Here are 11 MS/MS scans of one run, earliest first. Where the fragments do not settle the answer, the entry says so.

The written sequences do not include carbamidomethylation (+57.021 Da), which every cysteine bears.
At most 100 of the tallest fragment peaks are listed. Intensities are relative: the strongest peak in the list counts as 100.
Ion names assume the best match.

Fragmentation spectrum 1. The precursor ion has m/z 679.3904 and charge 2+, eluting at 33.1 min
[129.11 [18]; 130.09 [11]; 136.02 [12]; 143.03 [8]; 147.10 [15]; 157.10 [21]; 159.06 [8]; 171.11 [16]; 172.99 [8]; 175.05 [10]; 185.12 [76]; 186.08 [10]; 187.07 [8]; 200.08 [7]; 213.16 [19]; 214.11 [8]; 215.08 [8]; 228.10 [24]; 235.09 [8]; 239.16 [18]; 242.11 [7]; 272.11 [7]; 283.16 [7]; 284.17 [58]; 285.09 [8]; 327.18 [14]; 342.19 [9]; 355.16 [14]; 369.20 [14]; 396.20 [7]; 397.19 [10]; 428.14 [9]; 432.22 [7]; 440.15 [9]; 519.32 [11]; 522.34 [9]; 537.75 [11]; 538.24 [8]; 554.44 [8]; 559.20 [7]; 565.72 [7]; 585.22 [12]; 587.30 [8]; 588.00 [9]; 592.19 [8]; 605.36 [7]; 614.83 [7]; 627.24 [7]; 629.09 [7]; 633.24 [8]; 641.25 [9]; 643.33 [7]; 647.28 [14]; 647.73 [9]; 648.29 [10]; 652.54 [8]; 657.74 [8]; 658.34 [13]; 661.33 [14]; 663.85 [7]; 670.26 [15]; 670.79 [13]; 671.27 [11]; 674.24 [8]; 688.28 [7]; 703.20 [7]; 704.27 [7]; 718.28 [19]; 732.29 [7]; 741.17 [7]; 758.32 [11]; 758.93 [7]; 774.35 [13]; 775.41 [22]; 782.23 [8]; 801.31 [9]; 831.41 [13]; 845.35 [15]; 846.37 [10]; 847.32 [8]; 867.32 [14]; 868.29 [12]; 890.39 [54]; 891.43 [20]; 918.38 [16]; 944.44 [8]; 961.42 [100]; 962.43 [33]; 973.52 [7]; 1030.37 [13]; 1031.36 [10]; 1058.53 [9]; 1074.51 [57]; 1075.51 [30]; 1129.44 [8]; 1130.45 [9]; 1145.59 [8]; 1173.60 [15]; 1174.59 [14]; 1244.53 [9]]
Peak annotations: y1-18 at 129.11, y1 at 147.10, a2 at 157.10, b2 at 185.12, y2-18 at 228.10, b3 at 284.17, y3-18 at 327.18, a4 at 369.20, b4 at 397.19, y4 at 432.22, y5 at 519.32, y10^2+ at 537.75, y11^2+ at 587.30, y6 at 647.28, precursor-18^2+ at 670.26, y7-17 at 758.32, y7 at 775.41, y8 at 890.39, y8 13C at 891.43, y9-17 at 944.44, y9 at 961.42, y9 13C at 962.43, y10 at 1074.51, y10 13C at 1075.51, y11 at 1173.60, y11 13C at 1174.59, y12 at 1244.53
Proposed sequence: IAVLADQQSSVVK
Estimated probability: 99%
Other possibilities: -
Mass error: +3.7 ppm
Backbone bonds with an ion: 10 of 12
Measured neutral mass: 1356.766 Da
Order not fixed by the main ion series: S10-V12

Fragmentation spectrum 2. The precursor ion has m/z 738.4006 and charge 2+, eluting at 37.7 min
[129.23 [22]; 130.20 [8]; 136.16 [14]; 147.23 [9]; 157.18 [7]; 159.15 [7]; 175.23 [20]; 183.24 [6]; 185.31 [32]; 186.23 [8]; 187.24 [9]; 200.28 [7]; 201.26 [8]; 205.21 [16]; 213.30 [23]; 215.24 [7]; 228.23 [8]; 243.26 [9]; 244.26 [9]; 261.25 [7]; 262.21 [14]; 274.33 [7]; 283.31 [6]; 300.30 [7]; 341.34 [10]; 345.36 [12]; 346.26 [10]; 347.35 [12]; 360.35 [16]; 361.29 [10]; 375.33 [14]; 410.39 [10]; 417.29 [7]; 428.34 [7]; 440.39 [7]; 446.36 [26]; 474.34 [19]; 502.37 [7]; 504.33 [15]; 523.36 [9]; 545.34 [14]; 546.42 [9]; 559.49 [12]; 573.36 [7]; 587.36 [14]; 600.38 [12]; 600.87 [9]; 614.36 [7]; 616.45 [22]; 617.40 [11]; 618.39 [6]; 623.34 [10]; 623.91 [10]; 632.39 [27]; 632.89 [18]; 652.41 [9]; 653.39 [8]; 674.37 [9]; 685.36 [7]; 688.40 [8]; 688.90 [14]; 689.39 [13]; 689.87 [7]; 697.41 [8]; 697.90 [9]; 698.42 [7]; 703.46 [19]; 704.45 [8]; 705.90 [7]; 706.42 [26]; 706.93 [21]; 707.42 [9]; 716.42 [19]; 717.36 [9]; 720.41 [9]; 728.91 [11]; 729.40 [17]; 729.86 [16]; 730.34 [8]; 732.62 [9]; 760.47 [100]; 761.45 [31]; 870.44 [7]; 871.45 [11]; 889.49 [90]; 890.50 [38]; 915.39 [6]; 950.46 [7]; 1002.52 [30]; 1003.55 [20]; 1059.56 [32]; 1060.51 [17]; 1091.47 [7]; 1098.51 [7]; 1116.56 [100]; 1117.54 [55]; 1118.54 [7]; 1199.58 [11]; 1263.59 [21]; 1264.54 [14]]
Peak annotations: y1-18 at 157.18, y1 at 175.23, a2 at 185.31, b2 at 213.30, y2 at 274.33, y3 at 345.36, b3 at 360.35, b4 at 417.29, y4-18 at 428.34, y4 at 446.36, b5 at 474.34, y5 at 545.34, b6 at 587.36, y6 at 616.45, y6 13C at 617.40, y13^2+ at 632.39, y7-18 at 685.36, a7 at 688.40, y14^2+ at 688.90, y7 at 703.46, y7 13C at 704.45, b7 at 716.42, b7 13C at 717.36, precursor-18^2+ at 729.40, y8 at 760.47, y8 13C at 761.45, y9 at 889.49, y9 13C at 890.50, y10 at 1002.52, y10 13C at 1003.55, y11 at 1059.56, y11 13C at 1060.51, y12 at 1116.56, y12 13C at 1117.54, y13 at 1263.59, y13 13C at 1264.54
Proposed sequence: VLM[+15.9949]GGLEGSAVTAVR
Estimated probability: 99%
Other possibilities: -
Mass error: +3.6 ppm
Backbone bonds with an ion: 14 of 14
Measured neutral mass: 1474.787 Da
Order not fixed by the main ion series: none

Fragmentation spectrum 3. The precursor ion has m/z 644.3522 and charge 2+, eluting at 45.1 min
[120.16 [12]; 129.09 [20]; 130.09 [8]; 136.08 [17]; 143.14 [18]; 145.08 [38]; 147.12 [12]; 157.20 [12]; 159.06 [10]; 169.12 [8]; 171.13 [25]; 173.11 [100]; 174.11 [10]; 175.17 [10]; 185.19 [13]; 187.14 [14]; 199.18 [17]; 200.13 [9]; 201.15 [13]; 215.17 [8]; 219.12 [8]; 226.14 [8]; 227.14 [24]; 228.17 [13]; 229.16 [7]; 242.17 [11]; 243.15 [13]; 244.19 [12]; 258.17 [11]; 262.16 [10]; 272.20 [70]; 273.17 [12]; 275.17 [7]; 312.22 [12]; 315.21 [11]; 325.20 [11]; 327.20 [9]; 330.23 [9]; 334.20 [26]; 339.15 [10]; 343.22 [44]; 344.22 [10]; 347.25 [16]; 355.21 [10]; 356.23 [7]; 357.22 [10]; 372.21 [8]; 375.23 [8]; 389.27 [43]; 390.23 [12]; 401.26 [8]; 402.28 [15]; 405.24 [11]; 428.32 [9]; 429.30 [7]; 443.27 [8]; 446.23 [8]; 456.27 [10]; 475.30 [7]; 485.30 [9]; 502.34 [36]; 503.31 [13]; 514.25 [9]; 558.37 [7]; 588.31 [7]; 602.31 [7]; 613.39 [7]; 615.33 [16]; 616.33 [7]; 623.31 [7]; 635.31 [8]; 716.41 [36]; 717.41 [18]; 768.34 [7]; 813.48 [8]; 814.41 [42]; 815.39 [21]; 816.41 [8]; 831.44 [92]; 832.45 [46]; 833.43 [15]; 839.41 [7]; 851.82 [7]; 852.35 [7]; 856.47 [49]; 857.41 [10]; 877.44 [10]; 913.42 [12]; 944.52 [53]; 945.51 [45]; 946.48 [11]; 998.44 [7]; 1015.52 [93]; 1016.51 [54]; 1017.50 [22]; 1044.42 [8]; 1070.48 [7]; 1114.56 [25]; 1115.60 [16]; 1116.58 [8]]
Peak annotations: no ion series assigned
Proposed sequence: none found
Measured neutral mass: 1286.690 Da

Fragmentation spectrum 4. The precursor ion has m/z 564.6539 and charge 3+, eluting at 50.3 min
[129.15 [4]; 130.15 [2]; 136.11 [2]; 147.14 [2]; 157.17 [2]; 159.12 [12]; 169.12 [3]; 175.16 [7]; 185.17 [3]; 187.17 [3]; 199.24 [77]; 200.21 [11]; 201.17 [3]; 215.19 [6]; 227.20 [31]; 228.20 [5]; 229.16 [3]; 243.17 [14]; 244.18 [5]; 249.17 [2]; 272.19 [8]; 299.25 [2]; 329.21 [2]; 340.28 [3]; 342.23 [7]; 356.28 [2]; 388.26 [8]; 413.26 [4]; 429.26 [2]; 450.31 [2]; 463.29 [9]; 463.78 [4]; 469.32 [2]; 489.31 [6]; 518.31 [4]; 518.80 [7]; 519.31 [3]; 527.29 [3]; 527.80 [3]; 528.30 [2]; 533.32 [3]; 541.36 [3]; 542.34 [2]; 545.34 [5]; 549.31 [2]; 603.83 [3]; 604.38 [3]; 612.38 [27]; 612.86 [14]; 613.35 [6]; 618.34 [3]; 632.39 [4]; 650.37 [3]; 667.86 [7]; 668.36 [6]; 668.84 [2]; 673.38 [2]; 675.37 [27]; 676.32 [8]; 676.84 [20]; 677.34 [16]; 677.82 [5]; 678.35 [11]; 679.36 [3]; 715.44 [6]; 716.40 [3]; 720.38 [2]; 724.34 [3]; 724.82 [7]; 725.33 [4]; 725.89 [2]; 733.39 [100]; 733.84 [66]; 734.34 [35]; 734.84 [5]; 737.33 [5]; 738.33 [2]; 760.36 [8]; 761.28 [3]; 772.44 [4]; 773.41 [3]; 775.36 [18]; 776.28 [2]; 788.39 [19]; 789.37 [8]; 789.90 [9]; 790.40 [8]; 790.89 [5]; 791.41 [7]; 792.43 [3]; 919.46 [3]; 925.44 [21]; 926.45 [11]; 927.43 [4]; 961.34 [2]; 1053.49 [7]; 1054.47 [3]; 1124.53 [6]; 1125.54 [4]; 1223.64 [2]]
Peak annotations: no ion series assigned
Proposed sequence: no peptide assigned
Measured neutral mass: 1690.940 Da

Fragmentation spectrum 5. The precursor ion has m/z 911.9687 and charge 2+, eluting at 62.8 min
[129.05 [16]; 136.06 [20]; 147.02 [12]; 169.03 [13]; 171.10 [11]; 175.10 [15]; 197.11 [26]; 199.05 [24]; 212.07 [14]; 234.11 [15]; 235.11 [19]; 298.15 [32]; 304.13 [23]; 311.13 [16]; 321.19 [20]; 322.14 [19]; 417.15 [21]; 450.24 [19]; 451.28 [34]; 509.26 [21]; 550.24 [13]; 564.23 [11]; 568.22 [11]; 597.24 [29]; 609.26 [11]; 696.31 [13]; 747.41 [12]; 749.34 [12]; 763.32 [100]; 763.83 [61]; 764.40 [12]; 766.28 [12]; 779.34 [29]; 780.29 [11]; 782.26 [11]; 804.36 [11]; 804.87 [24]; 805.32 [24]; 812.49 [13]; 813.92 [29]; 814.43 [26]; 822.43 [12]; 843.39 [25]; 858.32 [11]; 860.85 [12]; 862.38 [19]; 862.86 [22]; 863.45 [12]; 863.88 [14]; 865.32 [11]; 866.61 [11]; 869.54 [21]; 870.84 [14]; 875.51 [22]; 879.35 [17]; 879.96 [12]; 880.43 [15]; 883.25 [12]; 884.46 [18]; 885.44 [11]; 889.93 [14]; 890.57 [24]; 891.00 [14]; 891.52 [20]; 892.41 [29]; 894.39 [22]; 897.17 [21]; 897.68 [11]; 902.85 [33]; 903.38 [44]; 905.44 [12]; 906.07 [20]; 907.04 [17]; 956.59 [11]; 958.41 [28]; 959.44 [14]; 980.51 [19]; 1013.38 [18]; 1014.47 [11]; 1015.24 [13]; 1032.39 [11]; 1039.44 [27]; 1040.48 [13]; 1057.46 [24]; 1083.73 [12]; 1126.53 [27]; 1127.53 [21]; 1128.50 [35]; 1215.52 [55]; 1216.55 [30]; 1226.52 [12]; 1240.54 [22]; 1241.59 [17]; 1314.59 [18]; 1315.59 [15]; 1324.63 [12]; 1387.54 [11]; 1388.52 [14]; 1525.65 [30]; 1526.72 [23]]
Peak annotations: y1-18 at 129.05, y1 at 147.02, a2 at 169.03, b2 at 197.11, y2 at 234.11, b3 at 298.15, y3-17 at 304.13, y3 at 321.19, y4 at 450.24, b5 at 509.26, y5 at 597.24, y6 at 696.31, b8-17 at 749.34, y14^2+ at 763.32, b8 at 766.28, y15^2+ at 813.92, y7 at 843.39, y16^2+ at 862.38, precursor-18^2+ at 903.38, y8 at 958.41, y8 13C at 959.44, b10 at 980.51, y9-18 at 1039.44, y9 at 1057.46, y10 at 1128.50, y11 at 1215.52, y11 13C at 1216.55, b12 at 1226.52, y12 at 1314.59, y12 13C at 1315.59, y14 at 1525.65, y14 13C at 1526.72
Proposed sequence: VPTPNVSAVDFVFESSK
Estimated probability: 99%
Other possibilities: -
Mass error: +4.4 ppm
Backbone bonds with an ion: 15 of 16
Measured neutral mass: 1821.923 Da
Order not fixed by the main ion series: P4-N5

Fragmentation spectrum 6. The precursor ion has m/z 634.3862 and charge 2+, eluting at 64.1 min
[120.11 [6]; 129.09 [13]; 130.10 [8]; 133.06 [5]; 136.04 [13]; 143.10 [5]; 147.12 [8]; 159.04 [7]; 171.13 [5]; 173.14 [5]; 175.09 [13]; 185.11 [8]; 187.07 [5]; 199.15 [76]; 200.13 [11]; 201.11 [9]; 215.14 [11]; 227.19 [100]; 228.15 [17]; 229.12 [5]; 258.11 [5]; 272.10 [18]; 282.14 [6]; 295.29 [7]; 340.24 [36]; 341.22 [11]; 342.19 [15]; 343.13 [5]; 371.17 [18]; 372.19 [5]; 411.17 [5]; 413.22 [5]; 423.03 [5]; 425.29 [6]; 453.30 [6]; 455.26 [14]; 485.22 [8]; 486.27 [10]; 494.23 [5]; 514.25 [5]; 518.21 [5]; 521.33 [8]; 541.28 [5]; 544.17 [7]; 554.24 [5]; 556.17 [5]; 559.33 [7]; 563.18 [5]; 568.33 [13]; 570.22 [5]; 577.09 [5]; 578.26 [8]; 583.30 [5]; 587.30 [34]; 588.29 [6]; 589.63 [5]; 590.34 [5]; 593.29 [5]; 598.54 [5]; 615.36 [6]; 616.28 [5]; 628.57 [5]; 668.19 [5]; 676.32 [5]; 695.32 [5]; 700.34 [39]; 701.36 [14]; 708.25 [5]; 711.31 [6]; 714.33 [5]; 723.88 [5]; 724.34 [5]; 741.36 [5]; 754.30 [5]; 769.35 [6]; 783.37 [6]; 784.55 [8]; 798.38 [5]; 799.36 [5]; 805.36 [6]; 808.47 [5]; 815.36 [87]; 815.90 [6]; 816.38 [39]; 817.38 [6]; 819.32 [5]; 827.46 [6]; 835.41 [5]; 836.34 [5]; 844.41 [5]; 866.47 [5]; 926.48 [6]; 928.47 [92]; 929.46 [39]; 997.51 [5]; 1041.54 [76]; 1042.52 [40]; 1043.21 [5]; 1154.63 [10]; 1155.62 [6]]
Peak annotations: y1 at 175.09, a2 at 199.15, b2 at 227.19, y2 at 272.10, b3 at 340.24, y3 at 371.17, y3 13C at 372.19, a4 at 425.29, b4 at 453.30, y4 at 486.27, y9^2+ at 521.33, b5 at 568.33, y5-17 at 570.22, y10^2+ at 578.26, y5 at 587.30, y5 13C at 588.29, y6 at 700.34, y6 13C at 701.36, y7-17 at 798.38, y7 at 815.36, y8 at 928.47, y8 13C at 929.46, y9 at 1041.54, y9 13C at 1042.52, y10 at 1154.63, y10 13C at 1155.62
Proposed sequence: ILILDITDVPR
Estimated probability: 99%
Other possibilities: -
Mass error: +2.5 ppm
Backbone bonds with an ion: 10 of 10
Measured neutral mass: 1266.758 Da
Order not fixed by the main ion series: none

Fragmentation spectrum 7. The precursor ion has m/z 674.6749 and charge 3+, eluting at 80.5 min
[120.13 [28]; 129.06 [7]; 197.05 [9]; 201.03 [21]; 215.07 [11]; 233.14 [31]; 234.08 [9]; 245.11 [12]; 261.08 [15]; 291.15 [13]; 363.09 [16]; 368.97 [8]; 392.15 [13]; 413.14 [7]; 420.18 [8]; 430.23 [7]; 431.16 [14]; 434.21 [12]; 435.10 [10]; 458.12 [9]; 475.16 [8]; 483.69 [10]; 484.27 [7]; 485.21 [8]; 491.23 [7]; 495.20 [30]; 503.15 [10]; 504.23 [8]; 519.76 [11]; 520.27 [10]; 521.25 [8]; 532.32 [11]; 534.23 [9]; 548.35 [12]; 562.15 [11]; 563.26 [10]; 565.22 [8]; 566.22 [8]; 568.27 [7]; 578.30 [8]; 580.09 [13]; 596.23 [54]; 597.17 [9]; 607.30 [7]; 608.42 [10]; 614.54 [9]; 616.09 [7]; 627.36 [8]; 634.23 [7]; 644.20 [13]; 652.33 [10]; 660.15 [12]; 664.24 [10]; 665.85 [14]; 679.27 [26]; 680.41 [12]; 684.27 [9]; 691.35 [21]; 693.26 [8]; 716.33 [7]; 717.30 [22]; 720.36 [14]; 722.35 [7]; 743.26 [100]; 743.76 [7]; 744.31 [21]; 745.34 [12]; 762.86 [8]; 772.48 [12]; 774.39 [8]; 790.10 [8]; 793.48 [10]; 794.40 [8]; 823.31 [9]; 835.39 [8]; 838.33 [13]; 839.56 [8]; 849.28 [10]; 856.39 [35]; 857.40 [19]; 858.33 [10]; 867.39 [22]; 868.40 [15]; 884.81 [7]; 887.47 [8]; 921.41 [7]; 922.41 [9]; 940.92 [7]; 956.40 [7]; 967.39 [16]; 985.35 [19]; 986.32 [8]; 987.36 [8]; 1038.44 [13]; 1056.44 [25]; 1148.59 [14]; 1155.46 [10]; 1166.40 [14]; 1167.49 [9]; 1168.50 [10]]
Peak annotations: y1-18 at 129.06, a2 at 233.14, b2 at 261.08, y3 at 291.15, y4-18 at 420.18, y5 at 495.20, b9^2+ or y10-18^2+ at 519.76, y6 at 596.23, y6 13C at 597.17, y13-18^2+ at 716.33, b6 at 720.36, y7 at 743.26, y8-18 or y15^2+ at 838.33, y8 at 856.39, y8 13C at 857.40, b7 at 867.39, b7 13C at 868.40, y9 at 985.35, y9 13C at 986.32, y10 at 1056.44, y11 at 1155.46
Proposed sequence: FLSQPFFVAEIFTGM[+15.9949]SGK
Estimated probability: 99%
Other possibilities: -
Mass error: +3.0 ppm
Backbone bonds with an ion: 10 of 17
Measured neutral mass: 2021.003 Da
Order not fixed by the main ion series: F1-L2, S3-F6, G14-M15, S16-K18

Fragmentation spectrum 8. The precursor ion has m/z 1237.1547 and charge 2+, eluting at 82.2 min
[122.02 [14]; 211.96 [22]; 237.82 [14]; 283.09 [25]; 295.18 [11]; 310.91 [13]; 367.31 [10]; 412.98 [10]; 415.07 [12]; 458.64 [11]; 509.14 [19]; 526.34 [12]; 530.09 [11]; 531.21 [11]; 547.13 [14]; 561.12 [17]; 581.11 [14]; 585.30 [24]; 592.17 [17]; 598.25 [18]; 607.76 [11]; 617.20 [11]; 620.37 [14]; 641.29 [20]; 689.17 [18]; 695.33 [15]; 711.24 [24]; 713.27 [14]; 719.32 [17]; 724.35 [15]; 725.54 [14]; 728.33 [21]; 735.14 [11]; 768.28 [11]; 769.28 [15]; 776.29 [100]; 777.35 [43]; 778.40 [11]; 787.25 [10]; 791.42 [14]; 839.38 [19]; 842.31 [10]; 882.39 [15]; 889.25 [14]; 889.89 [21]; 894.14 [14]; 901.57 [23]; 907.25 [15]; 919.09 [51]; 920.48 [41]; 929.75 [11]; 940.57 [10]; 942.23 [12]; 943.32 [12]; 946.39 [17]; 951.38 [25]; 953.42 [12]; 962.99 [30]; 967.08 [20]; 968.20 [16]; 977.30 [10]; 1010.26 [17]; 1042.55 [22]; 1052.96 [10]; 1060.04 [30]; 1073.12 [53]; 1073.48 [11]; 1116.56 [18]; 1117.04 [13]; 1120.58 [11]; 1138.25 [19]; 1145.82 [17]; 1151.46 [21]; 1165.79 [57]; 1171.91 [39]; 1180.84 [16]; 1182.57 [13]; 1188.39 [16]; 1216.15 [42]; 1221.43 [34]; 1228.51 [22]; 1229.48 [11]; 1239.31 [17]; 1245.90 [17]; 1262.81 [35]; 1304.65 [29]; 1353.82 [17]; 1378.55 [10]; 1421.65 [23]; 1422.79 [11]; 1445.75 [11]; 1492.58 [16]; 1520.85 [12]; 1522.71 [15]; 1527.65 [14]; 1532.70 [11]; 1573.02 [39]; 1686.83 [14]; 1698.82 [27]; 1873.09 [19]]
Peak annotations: b4 at 412.98, b6-17 at 581.11, b6 at 598.25, b7 at 711.24, b8 at 768.28, y8 at 776.29, y8 13C at 777.35, b9 at 882.39, y9 at 889.25, y10 at 946.39, b10 at 953.42, y21^2+ at 967.08, y15 at 1421.65, y16 at 1520.85, b16 at 1527.65
Proposed sequence: ELIGQGIGNAVAGLFSGLPGAGATM[+15.9949]R
Estimated probability: 95%
Other possibilities: -
Mass error: +6.2 ppm
Backbone bonds with an ion: 11 of 25
Measured neutral mass: 2472.295 Da
Order not fixed by the main ion series: E1-G4, A12-S16, P19-R26

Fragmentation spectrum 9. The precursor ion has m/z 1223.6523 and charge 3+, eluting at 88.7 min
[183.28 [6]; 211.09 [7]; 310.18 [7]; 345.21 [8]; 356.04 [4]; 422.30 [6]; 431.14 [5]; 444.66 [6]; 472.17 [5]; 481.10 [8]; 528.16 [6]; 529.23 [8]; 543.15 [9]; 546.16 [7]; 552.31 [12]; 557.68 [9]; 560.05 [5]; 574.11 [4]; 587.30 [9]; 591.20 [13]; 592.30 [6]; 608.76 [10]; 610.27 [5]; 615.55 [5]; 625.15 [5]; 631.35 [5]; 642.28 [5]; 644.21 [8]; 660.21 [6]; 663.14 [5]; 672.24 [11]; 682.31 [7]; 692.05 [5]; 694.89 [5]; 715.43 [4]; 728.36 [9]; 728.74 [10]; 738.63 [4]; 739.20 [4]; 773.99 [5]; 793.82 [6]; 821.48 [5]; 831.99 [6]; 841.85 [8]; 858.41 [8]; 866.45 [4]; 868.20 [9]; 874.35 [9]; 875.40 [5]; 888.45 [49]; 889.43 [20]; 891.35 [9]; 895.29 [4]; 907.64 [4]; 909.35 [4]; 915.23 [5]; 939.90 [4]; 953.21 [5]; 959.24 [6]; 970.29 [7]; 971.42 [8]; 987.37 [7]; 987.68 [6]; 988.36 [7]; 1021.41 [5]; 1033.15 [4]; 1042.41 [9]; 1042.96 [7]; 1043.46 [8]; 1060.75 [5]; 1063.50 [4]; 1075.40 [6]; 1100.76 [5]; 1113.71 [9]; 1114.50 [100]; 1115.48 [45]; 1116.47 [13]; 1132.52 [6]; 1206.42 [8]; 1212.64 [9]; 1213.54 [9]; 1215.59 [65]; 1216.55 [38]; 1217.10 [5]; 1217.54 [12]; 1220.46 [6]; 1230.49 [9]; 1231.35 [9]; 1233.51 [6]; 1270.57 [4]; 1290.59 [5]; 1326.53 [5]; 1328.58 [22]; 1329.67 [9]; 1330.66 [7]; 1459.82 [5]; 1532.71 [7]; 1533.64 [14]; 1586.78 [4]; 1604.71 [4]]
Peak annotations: y3 at 345.21, y8^2+ at 444.66, y10^2+ at 557.68, y5 at 587.30, b5 at 591.20, b5 13C at 592.30, y11^2+ at 608.76, b13^2+ at 672.24, b8 at 874.35, b8 13C at 875.40, y8 at 888.45, y8 13C at 889.43, b9 at 987.37, y20^2+ at 1042.41, y10 at 1114.50, y10 13C at 1115.48, b12-17 at 1213.54, y11 at 1215.59, y11 13C at 1216.55, b12 at 1230.49, y12 at 1328.58, y12 13C at 1329.67, y14 at 1532.71, y15-17 at 1586.78
Proposed sequence: LFSENPDAISGVILEPIVGNAGFITPEPGFLEGLR
Estimated probability: 90%
Other possibilities: -
Mass error: +5.8 ppm
Backbone bonds with an ion: 13 of 34
Measured neutral mass: 3667.935 Da
Order not fixed by the main ion series: L1-N5, P6-A8, S10-V12, L14-E15, P16-A21, G22-F23, P26-E27, P28-F30, L31-E32, G33-R35

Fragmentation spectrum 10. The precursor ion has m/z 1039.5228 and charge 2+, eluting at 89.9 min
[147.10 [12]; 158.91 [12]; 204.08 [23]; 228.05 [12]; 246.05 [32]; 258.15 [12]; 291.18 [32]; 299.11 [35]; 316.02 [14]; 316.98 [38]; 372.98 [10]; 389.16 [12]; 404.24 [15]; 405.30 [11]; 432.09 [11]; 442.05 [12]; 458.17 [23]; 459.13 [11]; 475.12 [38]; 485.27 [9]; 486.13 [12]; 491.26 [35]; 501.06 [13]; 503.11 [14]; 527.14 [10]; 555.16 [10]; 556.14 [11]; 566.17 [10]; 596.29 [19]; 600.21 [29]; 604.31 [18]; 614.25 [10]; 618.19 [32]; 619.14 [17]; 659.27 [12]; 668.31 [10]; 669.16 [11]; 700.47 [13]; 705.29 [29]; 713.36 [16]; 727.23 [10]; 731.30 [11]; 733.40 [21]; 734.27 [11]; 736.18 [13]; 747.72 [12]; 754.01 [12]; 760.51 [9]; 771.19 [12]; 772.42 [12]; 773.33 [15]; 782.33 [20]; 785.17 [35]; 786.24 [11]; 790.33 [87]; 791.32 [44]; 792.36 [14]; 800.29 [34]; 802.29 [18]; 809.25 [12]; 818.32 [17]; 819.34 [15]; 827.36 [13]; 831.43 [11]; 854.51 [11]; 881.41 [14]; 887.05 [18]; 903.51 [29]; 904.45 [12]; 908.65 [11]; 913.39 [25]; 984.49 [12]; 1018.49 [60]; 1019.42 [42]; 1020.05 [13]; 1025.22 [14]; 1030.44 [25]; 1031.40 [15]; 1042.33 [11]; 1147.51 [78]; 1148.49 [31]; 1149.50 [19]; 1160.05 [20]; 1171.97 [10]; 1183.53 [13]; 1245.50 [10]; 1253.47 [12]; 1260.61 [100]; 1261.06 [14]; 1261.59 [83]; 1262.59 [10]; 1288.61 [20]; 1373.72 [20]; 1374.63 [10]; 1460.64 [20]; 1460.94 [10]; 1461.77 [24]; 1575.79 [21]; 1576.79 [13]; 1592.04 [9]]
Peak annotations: y1 at 147.10, imm W at 158.91, y2 at 204.08, b3-18 at 228.05, b3 at 246.05, y3 at 291.18, b4-18 at 299.11, b4 at 316.98, y4 at 404.24, y5 at 491.26, b5 at 503.11, b6-18 at 600.21, y6 at 604.31, b6 at 618.19, b7 at 705.29, y7 at 733.40, y7 13C at 734.27, y8-17 at 773.33, y8 at 790.33, y8 13C at 791.32, b8-18 at 800.29, b8 at 818.32, y16^2+ at 881.41, y9 at 903.51, y9 13C at 904.45, b9-18 at 913.39, y10 at 1018.49, y10 13C at 1019.42, precursor-18^2+ at 1030.44, b10-18 at 1042.33, y11 at 1147.51, y11 13C at 1148.49, y12 at 1260.61, b12 at 1288.61, y13 at 1373.72, y13 13C at 1374.63, y14 at 1460.64, y15 at 1575.79, y15 13C at 1576.79
Proposed sequence: SGTAWDSILEDIGELSLSGK
Estimated probability: 99%
Other possibilities: -
Mass error: +4.6 ppm
Backbone bonds with an ion: 17 of 19
Measured neutral mass: 2077.031 Da
Order not fixed by the main ion series: S1-T3

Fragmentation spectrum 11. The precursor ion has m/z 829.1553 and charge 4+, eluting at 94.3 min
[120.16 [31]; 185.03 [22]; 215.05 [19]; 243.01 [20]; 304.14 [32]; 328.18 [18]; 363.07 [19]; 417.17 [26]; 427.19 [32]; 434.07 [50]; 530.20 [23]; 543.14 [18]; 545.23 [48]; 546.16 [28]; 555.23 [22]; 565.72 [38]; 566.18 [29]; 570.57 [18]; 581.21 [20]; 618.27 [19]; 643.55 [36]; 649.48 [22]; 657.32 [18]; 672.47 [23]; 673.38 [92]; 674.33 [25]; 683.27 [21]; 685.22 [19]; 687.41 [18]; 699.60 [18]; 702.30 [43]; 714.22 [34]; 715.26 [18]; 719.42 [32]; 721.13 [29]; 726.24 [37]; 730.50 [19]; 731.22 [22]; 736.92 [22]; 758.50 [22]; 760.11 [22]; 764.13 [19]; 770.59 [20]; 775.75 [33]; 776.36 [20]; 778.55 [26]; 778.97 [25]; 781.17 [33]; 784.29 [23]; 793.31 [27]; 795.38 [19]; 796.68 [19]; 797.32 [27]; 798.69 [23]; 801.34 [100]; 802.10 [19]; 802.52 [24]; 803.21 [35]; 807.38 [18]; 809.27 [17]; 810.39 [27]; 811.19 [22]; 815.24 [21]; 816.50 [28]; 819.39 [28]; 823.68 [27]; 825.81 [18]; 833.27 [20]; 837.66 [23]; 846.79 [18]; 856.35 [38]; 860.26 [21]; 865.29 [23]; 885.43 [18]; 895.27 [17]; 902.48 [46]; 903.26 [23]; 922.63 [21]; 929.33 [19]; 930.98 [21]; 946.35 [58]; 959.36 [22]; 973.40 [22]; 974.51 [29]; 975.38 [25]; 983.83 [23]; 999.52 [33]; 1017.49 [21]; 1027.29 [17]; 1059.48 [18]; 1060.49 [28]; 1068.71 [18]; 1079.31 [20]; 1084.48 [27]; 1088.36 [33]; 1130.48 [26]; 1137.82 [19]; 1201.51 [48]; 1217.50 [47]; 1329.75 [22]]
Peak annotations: imm F at 120.16, a2 at 215.05, b2 at 243.01, y2 at 304.14, a3 at 328.18, y3 at 417.17, b4 at 427.19, y4 at 545.23, b5 at 555.23, y5 at 673.38, y5 13C at 674.33, b6 at 702.30, y6-17 at 784.29, y6 at 801.34, b15^2+ at 856.35, y7 at 902.48, b8-17 at 929.33, b8 at 946.35, y8 at 973.40, b9 at 1059.48, y9-18 at 1084.48, b10 at 1130.48, b11 at 1201.51, y10 at 1217.50
Proposed sequence: LELAQFDELAAFSQFASDLDEATQQQLER
Estimated probability: 99%
Other possibilities: -
Mass error: +4.1 ppm
Backbone bonds with an ion: 17 of 28
Measured neutral mass: 3312.592 Da
Order not fixed by the main ion series: L1-E2, L3-A4, D7-E8, F12-F15, A16-L19, D20-E21, E28-R29

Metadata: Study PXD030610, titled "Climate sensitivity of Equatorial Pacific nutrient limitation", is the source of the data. Sample conditions: organism: marine plankton community; material: filtered near-surface seawater particles. The protease here was trypsin. Data acquired on Orbitrap Fusion. The fragment scans are low resolution (about ±0.5 m/z).